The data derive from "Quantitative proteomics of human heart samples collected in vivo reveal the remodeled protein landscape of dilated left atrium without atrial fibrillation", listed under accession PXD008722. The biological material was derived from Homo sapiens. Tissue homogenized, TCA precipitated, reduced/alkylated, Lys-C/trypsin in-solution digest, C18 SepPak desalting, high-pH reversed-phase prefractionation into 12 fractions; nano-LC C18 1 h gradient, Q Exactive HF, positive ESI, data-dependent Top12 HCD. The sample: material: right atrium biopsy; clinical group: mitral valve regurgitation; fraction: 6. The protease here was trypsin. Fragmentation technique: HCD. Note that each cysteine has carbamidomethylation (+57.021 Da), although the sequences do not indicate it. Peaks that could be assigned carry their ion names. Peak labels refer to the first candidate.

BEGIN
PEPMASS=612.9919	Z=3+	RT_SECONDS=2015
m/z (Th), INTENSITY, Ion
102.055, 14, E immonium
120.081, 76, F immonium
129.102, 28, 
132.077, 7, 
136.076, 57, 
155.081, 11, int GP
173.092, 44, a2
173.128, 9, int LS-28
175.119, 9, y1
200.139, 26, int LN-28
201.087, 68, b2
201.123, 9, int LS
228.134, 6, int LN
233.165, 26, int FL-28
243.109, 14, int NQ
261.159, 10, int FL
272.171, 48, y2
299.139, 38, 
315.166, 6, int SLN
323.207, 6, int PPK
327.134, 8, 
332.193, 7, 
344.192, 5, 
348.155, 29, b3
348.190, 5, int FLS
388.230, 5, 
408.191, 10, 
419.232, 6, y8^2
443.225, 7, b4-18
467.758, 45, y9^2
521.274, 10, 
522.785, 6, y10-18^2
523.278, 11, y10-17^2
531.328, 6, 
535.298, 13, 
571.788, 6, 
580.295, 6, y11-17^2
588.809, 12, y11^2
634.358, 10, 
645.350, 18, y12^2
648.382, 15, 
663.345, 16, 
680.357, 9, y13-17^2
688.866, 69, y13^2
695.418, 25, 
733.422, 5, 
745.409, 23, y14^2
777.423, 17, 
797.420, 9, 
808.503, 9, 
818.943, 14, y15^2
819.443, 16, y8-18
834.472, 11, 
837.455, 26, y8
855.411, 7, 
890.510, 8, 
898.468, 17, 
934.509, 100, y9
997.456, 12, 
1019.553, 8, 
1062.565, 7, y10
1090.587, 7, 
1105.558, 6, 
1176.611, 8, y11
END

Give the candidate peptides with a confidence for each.
  AEFLSLNQPPKGGPEPR (confidence 0.99)
Probably co-isolated: YYTYLIM[+15.9949]NK (2+), giving b2 327.134, y3 408.191, y4 521.274, y5 634.358, y6 797.420, y7 898.468